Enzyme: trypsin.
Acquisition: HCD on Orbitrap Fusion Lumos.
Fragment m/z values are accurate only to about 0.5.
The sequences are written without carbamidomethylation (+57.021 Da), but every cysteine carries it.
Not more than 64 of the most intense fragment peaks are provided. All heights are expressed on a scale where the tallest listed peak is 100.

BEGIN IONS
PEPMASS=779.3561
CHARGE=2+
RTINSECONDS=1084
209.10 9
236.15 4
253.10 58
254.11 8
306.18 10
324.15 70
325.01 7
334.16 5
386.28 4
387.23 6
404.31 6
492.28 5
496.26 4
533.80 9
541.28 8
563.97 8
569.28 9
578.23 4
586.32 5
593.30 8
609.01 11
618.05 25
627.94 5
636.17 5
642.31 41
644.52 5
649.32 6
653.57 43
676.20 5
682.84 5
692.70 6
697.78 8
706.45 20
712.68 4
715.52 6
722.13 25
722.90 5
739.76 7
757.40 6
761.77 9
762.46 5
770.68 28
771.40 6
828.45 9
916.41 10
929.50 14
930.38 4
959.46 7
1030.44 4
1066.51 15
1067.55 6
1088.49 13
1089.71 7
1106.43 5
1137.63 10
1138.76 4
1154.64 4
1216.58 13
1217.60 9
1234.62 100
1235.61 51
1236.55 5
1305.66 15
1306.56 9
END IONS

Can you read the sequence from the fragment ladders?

Converting the precursor at m/z 779.3561 (2+) to neutral mass gives 1556.698 Da.

y ions read from the C-terminal end; the starting point is water plus a proton (19.018):
y(n) 404.31: +385.29 = a gap, not read here
y(n) 541.28: +136.97 = H
y(n) 642.31: +101.03 = T
y(n) 757.40: +115.09 = D
y(n) 828.45: +71.05 = A
y(n) 929.50: +101.05 = T
y(n) 1066.51: +137.01 = H
y(n) 1137.63: +71.12 = A
y(n) 1234.62: +96.99 = P
y(n) 1305.66: +71.04 = A
The whole peptide (MH+) lies 252.04 above the last y ion, matching tentatively D + H, order unknown

Beginning at a proton (1.007), read the b ions from the N-terminus:
b2 253.10: +252.09 = tentatively D + H, order unknown
b3 324.15: +71.05 = A
b5 492.28: +168.13 = tentatively A + P, order unknown
b(n) 916.41: +424.13 = a gap, not read here
b(n) 1154.64: +238.23 = tentatively H + T, order unknown
(MH+ - H2O) less the final b ion: 385.05 = a gap, not read here

Together the steps give <gap 252.09>APAHTADTH<gap 385.29>, with each open stretch written as its mass.

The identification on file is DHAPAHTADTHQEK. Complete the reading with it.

252.09 Da is DH, whose residues add up to 252.086.
385.29 Da is QEK, whose residues add up to 385.196.
The peptide's calculated mass is 1556.697 Da.

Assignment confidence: 99%
Assignments: 253.10 [b2]; 306.18 [b3-18]; 324.15 [b3]; 386.28 [y3-18]; 387.23 [y3-17]; 404.31 [y3]; 492.28 [b5]; 533.80 [y9^2+]; 541.28 [y4]; 569.28 [y10^2+]; 609.01 [y11-18^2+]; 618.05 [y11^2+]; 642.31 [y5]; 653.57 [y12^2+]; 706.45 [b13^2+]; 722.13 [y13^2+]; 757.40 [y6]; 770.68 [parent-18^2+]; 828.45 [y7]; 916.41 [b9]; 929.50 [y8]; 930.38 [y8 M+1]; 1066.51 [y9]; 1067.55 [y9 M+1]; 1137.63 [y10]; 1138.76 [y10 M+1]; 1154.64 [b11]; 1216.58 [y11-18]; 1234.62 [y11]; 1235.61 [y11 M+1]; 1305.66 [y12]; 1306.56 [y12 M+1]